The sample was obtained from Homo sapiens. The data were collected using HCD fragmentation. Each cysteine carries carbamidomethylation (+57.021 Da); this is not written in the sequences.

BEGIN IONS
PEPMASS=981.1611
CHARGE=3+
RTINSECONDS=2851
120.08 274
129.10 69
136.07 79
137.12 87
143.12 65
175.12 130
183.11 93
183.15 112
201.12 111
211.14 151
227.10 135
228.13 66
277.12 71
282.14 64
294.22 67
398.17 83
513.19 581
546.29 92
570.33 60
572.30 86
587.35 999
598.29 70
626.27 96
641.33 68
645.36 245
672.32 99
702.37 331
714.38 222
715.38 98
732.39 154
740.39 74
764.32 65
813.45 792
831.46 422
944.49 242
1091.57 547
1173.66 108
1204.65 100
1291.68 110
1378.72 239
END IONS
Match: (+43.01)-M(+15.99)VYSLVSVPEGNDISSIFELDPTTLR (confidence 90%)
PTMs: carbamylation on the N-terminus and oxidation on M1
Molecular formula: C129H205N31O45S
Bonds covered: 8 of 25
Taxon: Homo sapiens
Order not fixed by the main ion series: M1-I14, E19-L20, P22-L25
Interpreted peaks:
mz,ion
175.12,y1
587.35,y5
702.37,y6
944.49,y8
1091.57,y9
546.29,y9 2+
1204.65,y10
1291.68,y11
1378.72,y12
570.33,y5-NH3
183.11,int(SL-H2O)
201.12,int(SL)
227.10,int(PE)
277.12,int(FE)
398.17,int(PEGN)
513.19,int(PEGND)
626.27,int(PEGNDI)
120.08,imm F
136.07,imm Y